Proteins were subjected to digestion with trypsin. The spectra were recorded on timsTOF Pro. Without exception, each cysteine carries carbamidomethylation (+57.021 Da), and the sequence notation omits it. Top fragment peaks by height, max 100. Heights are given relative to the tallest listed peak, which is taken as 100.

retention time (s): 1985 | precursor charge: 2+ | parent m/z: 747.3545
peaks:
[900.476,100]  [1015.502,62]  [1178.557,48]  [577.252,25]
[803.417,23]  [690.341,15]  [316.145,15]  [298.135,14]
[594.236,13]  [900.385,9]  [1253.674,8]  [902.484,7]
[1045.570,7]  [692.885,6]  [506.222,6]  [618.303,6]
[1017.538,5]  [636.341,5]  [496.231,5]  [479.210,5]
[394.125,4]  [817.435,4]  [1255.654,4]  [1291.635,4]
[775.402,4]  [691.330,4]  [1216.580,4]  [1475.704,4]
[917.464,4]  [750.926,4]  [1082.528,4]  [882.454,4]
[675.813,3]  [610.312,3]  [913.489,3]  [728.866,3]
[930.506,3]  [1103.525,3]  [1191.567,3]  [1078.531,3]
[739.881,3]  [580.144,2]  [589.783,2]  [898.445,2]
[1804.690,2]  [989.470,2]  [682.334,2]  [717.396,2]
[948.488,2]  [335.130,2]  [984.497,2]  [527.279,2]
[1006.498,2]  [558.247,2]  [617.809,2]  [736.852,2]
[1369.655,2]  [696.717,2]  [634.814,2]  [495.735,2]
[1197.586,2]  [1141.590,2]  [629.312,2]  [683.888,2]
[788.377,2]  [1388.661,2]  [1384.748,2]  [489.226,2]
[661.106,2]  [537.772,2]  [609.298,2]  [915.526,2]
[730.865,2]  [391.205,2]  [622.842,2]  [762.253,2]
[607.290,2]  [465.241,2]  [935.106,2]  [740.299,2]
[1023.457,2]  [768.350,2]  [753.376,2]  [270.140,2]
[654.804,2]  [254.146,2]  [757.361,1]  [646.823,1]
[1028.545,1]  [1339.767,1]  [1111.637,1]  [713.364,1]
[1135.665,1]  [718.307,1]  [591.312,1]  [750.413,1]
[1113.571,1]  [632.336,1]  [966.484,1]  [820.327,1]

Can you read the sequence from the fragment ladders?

For the precursor at m/z 747.3545 in charge state 2+, the neutral mass is 1492.694 Da.

We read the y series from the C-terminus, starting from water plus a proton (19.018):
y ion 506.222: +487.204 = a gap, not read here
y ion 577.252: +71.030 = A
y ion 690.341: +113.089 = L/I
y ion 803.417: +113.076 = L/I
y ion 900.476: +97.059 = P
y ion 1015.502: +115.026 = D
y ion 1178.557: +163.055 = Y
y ion 1291.635: +113.078 = L/I
Last y ion to whole peptide (MH+): 202.07 = possibly A + M, or D + S

b fragments, read from the N-terminus, starting with one proton (1.007):
b ion 316.145: +315.138 = possibly E + W
b ion 479.210: +163.065 = Y
b ion 594.236: +115.026 = D
b ion 917.464: +323.228 = a gap, not read here
b ion 1103.525: +186.061 = possibly W, or A + D, or E + G
Subtract the last b ion from the whole peptide (MH+, less water): 372.17 = possibly W + W

The complement of y 506.222 lies 115.04 from b 1103.525: D

From these steps alone: [gap 202.07]LYDPLLAD[gap 372.17]. L stands for leucine or isoleucine, which have the same mass.

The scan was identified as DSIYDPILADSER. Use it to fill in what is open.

Gap 202.07 -> DS (202.059)
Gap 372.17 -> SER (372.176)
The whole peptide comes to 1492.705 Da, against 1492.694 measured.

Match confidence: 99%
Assignments: 506.22 is y4+, 577.25 is y5+, 690.34 is y6+, 803.42 is y7+, 900.48 is y8+, 1015.50 is y9+, 1178.56 is y10+, 589.78 is y10++, 1291.64 is y11+, 316.15 is b3+, 479.21 is b4+, 594.24 is b5+, 917.46 is b8+, 1103.53 is b10+, 882.45 is y8-H2O+, 298.14 is b3-H2O+